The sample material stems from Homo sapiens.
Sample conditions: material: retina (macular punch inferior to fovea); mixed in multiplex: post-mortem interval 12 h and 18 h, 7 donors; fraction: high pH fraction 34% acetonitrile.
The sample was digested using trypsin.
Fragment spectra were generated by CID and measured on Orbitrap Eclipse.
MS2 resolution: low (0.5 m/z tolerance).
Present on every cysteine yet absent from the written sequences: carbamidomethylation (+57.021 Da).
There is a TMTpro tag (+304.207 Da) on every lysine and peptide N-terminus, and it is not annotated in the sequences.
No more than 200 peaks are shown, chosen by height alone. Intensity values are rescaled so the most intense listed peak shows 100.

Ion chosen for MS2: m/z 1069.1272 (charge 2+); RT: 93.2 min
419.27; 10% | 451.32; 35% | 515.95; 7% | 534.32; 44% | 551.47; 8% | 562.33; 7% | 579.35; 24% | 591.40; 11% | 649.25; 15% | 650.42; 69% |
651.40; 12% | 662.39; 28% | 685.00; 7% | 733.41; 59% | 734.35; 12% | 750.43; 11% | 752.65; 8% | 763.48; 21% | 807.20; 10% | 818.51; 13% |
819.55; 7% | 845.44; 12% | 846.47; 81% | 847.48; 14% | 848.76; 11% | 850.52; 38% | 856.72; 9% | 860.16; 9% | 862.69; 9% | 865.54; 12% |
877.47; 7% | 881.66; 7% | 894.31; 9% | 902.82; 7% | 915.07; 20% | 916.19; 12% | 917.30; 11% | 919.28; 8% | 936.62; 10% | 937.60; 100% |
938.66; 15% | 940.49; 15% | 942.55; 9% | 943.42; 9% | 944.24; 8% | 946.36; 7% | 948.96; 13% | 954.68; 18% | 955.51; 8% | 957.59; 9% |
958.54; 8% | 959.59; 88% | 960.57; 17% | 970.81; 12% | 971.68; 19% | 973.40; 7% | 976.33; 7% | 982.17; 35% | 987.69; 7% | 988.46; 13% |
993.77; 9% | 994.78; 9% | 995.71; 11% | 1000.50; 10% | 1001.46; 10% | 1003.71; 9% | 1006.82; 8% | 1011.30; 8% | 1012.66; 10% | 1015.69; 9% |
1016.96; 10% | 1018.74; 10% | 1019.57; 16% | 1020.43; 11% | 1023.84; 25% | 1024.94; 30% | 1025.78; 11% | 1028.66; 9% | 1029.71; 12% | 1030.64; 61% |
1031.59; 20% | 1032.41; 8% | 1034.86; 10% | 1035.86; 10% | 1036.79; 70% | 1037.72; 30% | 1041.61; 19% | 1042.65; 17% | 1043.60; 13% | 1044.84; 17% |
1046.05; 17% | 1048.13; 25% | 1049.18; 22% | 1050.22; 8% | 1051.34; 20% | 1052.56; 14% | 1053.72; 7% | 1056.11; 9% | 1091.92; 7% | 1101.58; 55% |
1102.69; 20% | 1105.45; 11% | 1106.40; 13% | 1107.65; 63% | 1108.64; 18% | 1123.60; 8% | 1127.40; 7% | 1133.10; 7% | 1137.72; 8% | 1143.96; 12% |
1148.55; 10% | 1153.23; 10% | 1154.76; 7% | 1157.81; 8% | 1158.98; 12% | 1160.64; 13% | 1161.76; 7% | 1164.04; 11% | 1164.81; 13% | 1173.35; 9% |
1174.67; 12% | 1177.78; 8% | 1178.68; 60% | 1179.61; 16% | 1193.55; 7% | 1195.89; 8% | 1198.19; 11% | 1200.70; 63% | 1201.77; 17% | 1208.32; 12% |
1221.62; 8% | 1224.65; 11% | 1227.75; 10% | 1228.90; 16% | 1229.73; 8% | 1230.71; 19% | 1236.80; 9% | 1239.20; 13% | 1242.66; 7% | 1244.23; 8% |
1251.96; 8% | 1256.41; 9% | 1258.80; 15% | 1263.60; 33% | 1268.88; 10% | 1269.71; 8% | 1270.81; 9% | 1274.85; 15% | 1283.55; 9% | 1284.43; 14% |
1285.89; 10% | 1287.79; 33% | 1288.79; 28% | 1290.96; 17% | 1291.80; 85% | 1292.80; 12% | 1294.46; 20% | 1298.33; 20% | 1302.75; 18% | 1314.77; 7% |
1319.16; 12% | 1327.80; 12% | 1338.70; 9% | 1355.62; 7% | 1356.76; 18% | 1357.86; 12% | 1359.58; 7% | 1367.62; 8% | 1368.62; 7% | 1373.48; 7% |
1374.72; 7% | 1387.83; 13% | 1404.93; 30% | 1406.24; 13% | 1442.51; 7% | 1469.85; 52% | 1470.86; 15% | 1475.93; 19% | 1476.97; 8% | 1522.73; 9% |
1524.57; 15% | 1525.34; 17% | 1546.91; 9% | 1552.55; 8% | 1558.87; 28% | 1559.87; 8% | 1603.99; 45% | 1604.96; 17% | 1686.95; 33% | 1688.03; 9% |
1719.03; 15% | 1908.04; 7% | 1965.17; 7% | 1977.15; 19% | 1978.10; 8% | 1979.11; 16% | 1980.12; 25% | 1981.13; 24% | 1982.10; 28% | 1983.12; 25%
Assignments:
* 451.32 = y1
* 579.35 = y2
* 650.42 = y3
* 763.48 = y4
* 850.52 = y5
* 937.60 = y6
* 1036.79 = y7
* 1107.65 = y8
* 1178.68 = y9
* 1291.80 = y10
* 1404.93 = y11
* 1475.93 = y12
* 1546.91 = y13
* 1603.99 = y14
* 1719.03 = y15
* 860.16 = y15^2
* 419.27 = b1
* 534.32 = b2
* 591.40 = b3
* 662.39 = b4
* 733.41 = b5
* 846.47 = b6
* 959.59 = b7
* 1030.64 = b8
* 1101.58 = b9
* 1200.70 = b10
* 1287.79 = b11
* 1374.72 = b12
* 1558.87 = b14
* 1686.95 = b15
* 562.33 = y2-17
* 1019.57 = y7-17
* 1387.83 = y11-17
* 942.55 = b7-17
* 1356.76 = b12-18
* 1469.85 = b13-18
* 818.51 = a6
* 651.40 = y3 M+1
* 734.35 = b5 M+1
* 847.48 = b6 M+1
* 938.66 = y6 M+1
* 960.57 = b7 M+1
* 1020.43 = y7-17 M+1
* 1031.59 = b8 M+1
* 1037.72 = y7 M+1
* 1102.69 = b9 M+1
* 1108.64 = y8 M+1
* 1179.61 = y9 M+1
* 1201.77 = b10 M+1
* 1288.79 = b11 M+1
* 1292.80 = y10 M+1
* 1357.86 = b12-18 M+1
* 1476.97 = y12 M+1
* 1559.87 = b14 M+1
* 1604.96 = y14 M+1
* 1688.03 = b15 M+1
Candidate: NDGAAILAAVSSIAQK (0.99)
Modified residues: only the fixed ones | Monoisotopic mass: 2136.2400 Da | Backbone bonds with an ion: 15 of 15 | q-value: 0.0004 | From protein: NADH-ubiquinone oxidoreductase 75 kDa subunit, mitochondrial (NDUFS1, P28331) | Organism: Homo sapiens | Observed mass: 2136.240 Da | Order not fixed by the main ion series: none